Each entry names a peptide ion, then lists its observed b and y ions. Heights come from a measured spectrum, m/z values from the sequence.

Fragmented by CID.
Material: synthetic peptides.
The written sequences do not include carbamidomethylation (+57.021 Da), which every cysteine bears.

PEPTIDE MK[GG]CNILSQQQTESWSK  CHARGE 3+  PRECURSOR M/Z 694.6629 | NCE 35
{234.1448, 200} (y(2))
{254.1317, 20} (y(4)(2+))
{369.1768, 20} (y(6)(2+))
{374.1856, 120} (b(2))
{381.1753, 160} (b(5)(2+))
{420.2242, 270} (y(3))
{433.2061, 50} (y(7)(2+))
{437.7173, 190} (b(6)(2+))
{481.2333, 200} (b(7)(2+))
{497.2354, 160} (y(8)(2+))
{507.2562, 699} (y(4))
{534.2163, 90} (b(3))
{545.2626, 300} (b(8)(2+))
{561.2647, 250} (y(9)(2+))
{604.7808, 939} (y(10)(2+))
{609.2919, 909} (b(9)(2+))
{636.2988, 450} (y(5))
{648.2592, 160} (b(4))
{661.3228, 629} (y(11)(2+))
{673.3212, 999} (b(10)(2+))
{717.8648, 80} (y(12)(2+))
{723.8450, 210} (b(11)(2+))
{737.3464, 869} (y(6))
{761.3433, 769} (b(5))
{774.8863, 70} (y(13)(2+))
{788.3663, 260} (b(12)(2+))
{831.8823, 250} (b(13)(2+))
{854.9016, 210} (y(14)(2+))
{865.4050, 679} (y(7))
{874.4274, 809} (b(6))
{924.9220, 500} (b(14)(2+))
{961.4594, 290} (b(7))
{968.4380, 150} (b(15)(2+))
{975.9705, 140} (y(15)(2+))
{993.4636, 509} (y(8))
{1089.5179, 170} (b(8))
{1121.5222, 130} (y(9))
{1208.5542, 370} (y(10))
{1217.5765, 60} (b(9))
{1321.6383, 40} (y(11))

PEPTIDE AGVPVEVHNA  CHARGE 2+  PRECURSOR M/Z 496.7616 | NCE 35
{228.1343, 70} (b(3))
{341.1568, 20} (y(3))
{383.1981, 999} (y(7)(2+))
{424.2554, 10} (b(5))
{432.7323, 60} (y(8)(2+))
{440.2252, 20} (y(4))
{452.2378, 20} (b(9)(2+))
{553.2980, 10} (b(6))
{569.2678, 30} (y(5))
{652.3665, 10} (b(7))
{668.3362, 20} (y(6))
{765.3890, 370} (y(7))

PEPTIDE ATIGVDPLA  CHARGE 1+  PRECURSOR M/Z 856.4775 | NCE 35
{286.1761, 10} (b(3))
{300.1918, 230} (y(3))
{343.1976, 50} (b(4))
{415.2187, 400} (y(4))
{442.2660, 150} (b(5))
{514.2871, 30} (y(5))
{557.2930, 879} (b(6))
{571.3086, 160} (y(6))
{654.3457, 40} (b(7))
{684.3926, 509} (y(7))
{767.4298, 999} (b(8))
{785.4404, 20} (y(8))

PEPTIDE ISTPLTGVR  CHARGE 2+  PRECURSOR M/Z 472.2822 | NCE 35
{201.1234, 133} (b(2))
{321.7003, 133} (y(6)(2+))
{372.2242, 666} (y(7)(2+))
{432.2565, 133} (y(4))
{642.3933, 999} (y(6))
{743.4410, 466} (y(7))
{830.4730, 67} (y(8))

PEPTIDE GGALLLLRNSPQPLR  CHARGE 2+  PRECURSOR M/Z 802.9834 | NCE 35
{299.1714, 70} (b(4))
{385.2558, 140} (y(3))
{412.2554, 140} (b(5))
{454.7874, 20} (b(9)(2+))
{484.2752, 30} (y(8)(2+))
{498.3035, 20} (b(10)(2+))
{513.3143, 20} (y(4))
{525.3395, 140} (b(6))
{540.8173, 10} (y(9)(2+))
{597.3593, 40} (y(10)(2+))
{610.3671, 310} (y(5))
{638.4236, 70} (b(7))
{653.9013, 60} (y(11)(2+))
{659.3855, 30} (b(13)(2+))
{697.3992, 230} (y(6))
{710.4434, 80} (y(12)(2+))
{715.9276, 50} (b(14)(2+))
{745.9619, 50} (y(13)(2+))
{774.4727, 170} (y(14)(2+))
{794.5247, 999} (b(8))
{811.4421, 360} (y(7))
{908.5676, 120} (b(9))
{967.5432, 100} (y(8))
{995.5997, 190} (b(10))
{1080.6272, 20} (y(9))
{1092.6523, 10} (b(11))
{1193.7113, 50} (y(10))
{1220.7109, 529} (b(12))
{1419.8794, 20} (y(12))
{1430.8478, 310} (b(14))

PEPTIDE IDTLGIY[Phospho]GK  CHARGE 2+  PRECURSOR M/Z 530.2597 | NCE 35
{204.1343, 20} (y(2))
{229.1183, 140} (b(2))
{330.1660, 180} (b(3))
{416.2042, 80} (y(7)(2+))
{443.2500, 150} (b(4))
{447.1639, 350} (y(3))
{500.2715, 90} (b(5))
{560.2480, 140} (y(4))
{613.3555, 150} (b(6))
{617.2695, 999} (y(5))
{730.3535, 180} (y(6))
{831.4012, 420} (y(7))
{856.3852, 30} (b(7))
{946.4282, 80} (y(8))

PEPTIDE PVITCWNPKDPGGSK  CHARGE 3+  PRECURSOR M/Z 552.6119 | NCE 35
{197.1284, 100} (b(2))
{310.2125, 40} (b(3))
{393.2112, 20} (y(8)(2+))
{411.2602, 10} (b(4))
{445.2405, 529} (y(5))
{450.2327, 20} (y(9)(2+))
{543.2723, 60} (y(10)(2+))
{560.2675, 20} (y(6))
{571.2908, 20} (b(5))
{606.2975, 410} (b(10)(2+))
{623.2877, 60} (y(11)(2+))
{673.8115, 260} (y(12)(2+))
{730.3536, 999} (y(13)(2+))
{757.3702, 20} (b(6))
{779.8878, 130} (y(14)(2+))
{785.4152, 30} (y(8))
{871.4131, 20} (b(7))

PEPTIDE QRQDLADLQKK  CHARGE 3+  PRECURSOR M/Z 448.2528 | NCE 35
{138.1075, 20} (y(2)(2+))
{147.1128, 110} (y(1))
{202.1368, 50} (y(3)(2+))
{207.1164, 10} (b(3)(2+))
{258.6788, 280} (y(4)(2+))
{264.6299, 190} (b(4)(2+))
{275.2078, 50} (y(2))
{285.1670, 40} (b(2))
{316.1923, 240} (y(5)(2+))
{321.1719, 180} (b(5)(2+))
{351.7109, 260} (y(6)(2+))
{356.6905, 170} (b(6)(2+))
{403.2664, 140} (y(3))
{408.2529, 999} (y(7)(2+))
{413.2256, 60} (b(3))
{414.2039, 110} (b(7)(2+))
{465.7664, 30} (y(8)(2+))
{470.7460, 60} (b(8)(2+))
{516.3504, 260} (y(4))
{528.2525, 779} (b(4))
{529.7957, 30} (y(9)(2+))
{534.7753, 40} (b(9)(2+))
{598.8228, 160} (b(10)(2+))
{607.8462, 240} (y(10)(2+))
{631.3774, 669} (y(5))
{641.3365, 220} (b(5))
{702.4145, 460} (y(6))
{712.3737, 90} (b(6))
{815.4985, 30} (y(7))
{827.4006, 130} (b(7))
{940.4847, 10} (b(8))
{1068.5432, 30} (b(9))

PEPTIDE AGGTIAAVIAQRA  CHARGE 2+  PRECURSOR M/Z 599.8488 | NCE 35
{246.1561, 50} (y(2))
{287.1350, 10} (b(4))
{374.2146, 150} (y(3))
{400.2191, 50} (b(5))
{445.2518, 270} (y(4))
{471.2562, 40} (b(6))
{542.2933, 90} (b(7))
{555.3250, 999} (b(12)(2+))
{558.3358, 250} (y(5))
{564.3302, 10} (y(12)(2+))
{641.3617, 110} (b(8))
{657.4042, 160} (y(6))
{728.4413, 180} (y(7))
{754.4457, 140} (b(9))
{799.4785, 240} (y(8))
{825.4828, 100} (b(10))
{912.5625, 50} (y(9))
{953.5414, 60} (b(11))

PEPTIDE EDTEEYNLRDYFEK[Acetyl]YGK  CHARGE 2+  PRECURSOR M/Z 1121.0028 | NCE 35
{367.1976, 80} (y(3))
{475.1671, 10} (b(4))
{537.3031, 130} (y(4))
{666.3457, 60} (y(5))
{737.8699, 10} (y(11)(2+))
{813.4141, 70} (y(6))
{819.4016, 150} (y(12)(2+))
{881.3159, 20} (b(7))
{883.9229, 200} (y(13)(2+))
{937.9076, 30} (b(14)(2+))
{948.4442, 30} (y(14)(2+))
{976.4775, 220} (y(7))
{994.4000, 20} (b(8))
{998.9680, 999} (y(15)(2+))
{1019.4393, 20} (b(15)(2+))
{1047.9500, 30} (b(16)(2+))
{1056.4814, 120} (y(16)(2+))
{1091.5044, 100} (y(8))
{1150.5011, 50} (b(9))
{1247.6055, 110} (y(9))
{1265.5281, 180} (b(10))
{1360.6896, 40} (y(10))
{1428.5914, 80} (b(11))
{1474.7325, 40} (y(11))
{1575.6598, 80} (b(12))
{1637.7958, 30} (y(12))
{1704.7024, 150} (b(13))
{1766.8384, 10} (y(13))
{1874.8079, 100} (b(14))

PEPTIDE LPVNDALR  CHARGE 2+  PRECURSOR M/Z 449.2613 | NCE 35
{175.1190, 10} (y(1))
{211.1441, 50} (b(2))
{288.2030, 10} (y(2))
{310.2125, 20} (b(3))
{344.1928, 30} (y(6)(2+))
{359.2401, 50} (y(3))
{392.7192, 999} (y(7)(2+))
{474.2671, 40} (y(4))
{539.2824, 30} (b(5))
{588.3100, 190} (y(5))
{687.3784, 200} (y(6))
{784.4312, 70} (y(7))

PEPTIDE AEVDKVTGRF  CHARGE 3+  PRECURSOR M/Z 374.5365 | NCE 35
{166.0863, 10} (y(1))
{201.0870, 240} (b(2))
{240.6319, 20} (y(4)(2+))
{290.1661, 10} (y(5)(2+))
{300.1554, 20} (b(3))
{322.1874, 20} (y(2))
{354.2136, 30} (y(6)(2+))
{379.2088, 10} (y(3))
{411.7271, 130} (y(7)(2+))
{461.2613, 999} (y(8)(2+))
{480.2565, 60} (y(4))
{525.7825, 70} (y(9)(2+))
{543.2773, 10} (b(5))